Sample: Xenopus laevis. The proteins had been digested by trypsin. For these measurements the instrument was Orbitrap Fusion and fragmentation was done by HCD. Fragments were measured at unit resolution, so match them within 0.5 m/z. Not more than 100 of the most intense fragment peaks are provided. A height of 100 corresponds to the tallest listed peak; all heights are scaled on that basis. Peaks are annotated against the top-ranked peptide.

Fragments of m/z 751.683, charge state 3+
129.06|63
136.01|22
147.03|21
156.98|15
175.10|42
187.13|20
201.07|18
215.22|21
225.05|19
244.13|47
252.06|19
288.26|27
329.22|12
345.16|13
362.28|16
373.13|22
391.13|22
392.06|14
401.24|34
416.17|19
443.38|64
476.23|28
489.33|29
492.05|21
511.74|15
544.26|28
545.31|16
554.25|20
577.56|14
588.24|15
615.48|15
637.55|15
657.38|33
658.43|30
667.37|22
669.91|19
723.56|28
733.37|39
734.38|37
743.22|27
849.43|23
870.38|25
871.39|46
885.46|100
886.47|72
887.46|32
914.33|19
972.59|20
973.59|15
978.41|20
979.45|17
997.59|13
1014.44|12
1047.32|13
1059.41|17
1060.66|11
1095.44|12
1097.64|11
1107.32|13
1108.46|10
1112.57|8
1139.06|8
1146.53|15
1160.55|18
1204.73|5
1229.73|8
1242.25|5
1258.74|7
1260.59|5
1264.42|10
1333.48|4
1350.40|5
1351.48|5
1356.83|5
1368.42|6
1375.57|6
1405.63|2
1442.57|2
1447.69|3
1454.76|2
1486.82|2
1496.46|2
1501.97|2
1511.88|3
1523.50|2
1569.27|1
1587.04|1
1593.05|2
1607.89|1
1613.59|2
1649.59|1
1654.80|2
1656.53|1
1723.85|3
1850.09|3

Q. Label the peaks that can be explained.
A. 175.10 is y1; 416.17 is y3; 544.26 is y4; 657.38 is y5; 885.46 is y7; 443.38 is y7++; 972.59 is y8; 1059.41 is y9; 1146.53 is y10; 476.23 is b4; 849.43 is b7; 978.41 is b8; 1107.32 is b9; 554.25 is b9++; 1368.42 is b12; 733.37 is b13++; 1447.69 is b13-H2O; 329.22 is b3-H2O or y5++; 886.47 is y7 isotope; 973.59 is y8 isotope; 1108.46 is b9 isotope

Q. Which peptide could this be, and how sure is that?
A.
1) KFAEDEEEESSSPMLQIQR: 0.99

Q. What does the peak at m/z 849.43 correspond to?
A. The peak at m/z 849.43 is b7: the first 7 residues (KFAEDEE), charge 1+.

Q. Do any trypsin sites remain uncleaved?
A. 1 skipped, after K1.

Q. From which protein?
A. Cytoplasmic dynein 1 heavy chain 1 (LOC108699777, A0A8J1LN21), residues 2398 to 2416; it is shared, with other genes numbering 1.

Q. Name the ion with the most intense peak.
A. m/z 885.46 is y7: the last 7 residues (PMLQIQR), charge 1+.